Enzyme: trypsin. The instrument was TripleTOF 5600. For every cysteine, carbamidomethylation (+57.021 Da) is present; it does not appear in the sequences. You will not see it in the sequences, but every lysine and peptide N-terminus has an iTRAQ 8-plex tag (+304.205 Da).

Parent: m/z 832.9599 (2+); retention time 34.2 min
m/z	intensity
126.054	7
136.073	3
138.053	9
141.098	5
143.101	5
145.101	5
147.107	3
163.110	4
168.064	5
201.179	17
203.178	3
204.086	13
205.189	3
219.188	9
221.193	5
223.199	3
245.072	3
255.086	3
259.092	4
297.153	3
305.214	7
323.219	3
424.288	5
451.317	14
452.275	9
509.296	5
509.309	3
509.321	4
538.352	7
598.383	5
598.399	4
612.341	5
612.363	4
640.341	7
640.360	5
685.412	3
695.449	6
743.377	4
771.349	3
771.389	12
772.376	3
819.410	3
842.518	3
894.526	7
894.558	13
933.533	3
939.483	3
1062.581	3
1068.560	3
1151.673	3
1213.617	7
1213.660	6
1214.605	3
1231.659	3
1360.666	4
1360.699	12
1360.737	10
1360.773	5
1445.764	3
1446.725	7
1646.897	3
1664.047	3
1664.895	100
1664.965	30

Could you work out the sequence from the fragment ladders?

Since the precursor at m/z 832.9599 has charge 2+, its neutral mass is 1663.905 Da.

y series, read from the C-terminus, starting from water plus a proton (19.018):
y1 451.317: +432.299 = K(+304.21)
y2 598.383: +147.066 = F
y? 894.526: +296.143 = a gap (residues unknown)
y? 1213.617: +319.091 = a gap (residues unknown)
Last y -> MH+ (whole peptide): 451.30 = F with the terminal +304.21

The b ions, taken from the N-terminus, build up from a proton (1.007):
b1 452.275: +451.268 = F with the terminal +304.21
b2 509.309: +57.034 = G
b3 640.341: +131.032 = M
b4 771.389: +131.048 = M
b6 939.483: +168.094 = a gap that fits A + P (order open)
b8 1214.605: +275.122 = a gap that fits F + Q (order open)
End of the b ladder to MH+ - H2O: 432.30 = K(+304.21)

b 939.483 plus y 598.383 differs from the neutral mass plus two protons by 128.05 = Q

From these steps alone: FGMM<168.094>QFK.

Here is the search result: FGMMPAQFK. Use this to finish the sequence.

168.094 Da is PA, whose residues add up to 168.090.
Its calculated mass is 1663.904 Da, and the precursor gives 1663.905.

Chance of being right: 0.98
Peak labels: intact tag (305.214); a1 (424.288); y1 (451.317); b1 (452.275); b2 (509.309); y2 (598.383); a3 (612.341); b3 (640.341); b4 (771.389); y5 (894.526); b6 (939.483); y8 (1213.617); b8 (1214.605)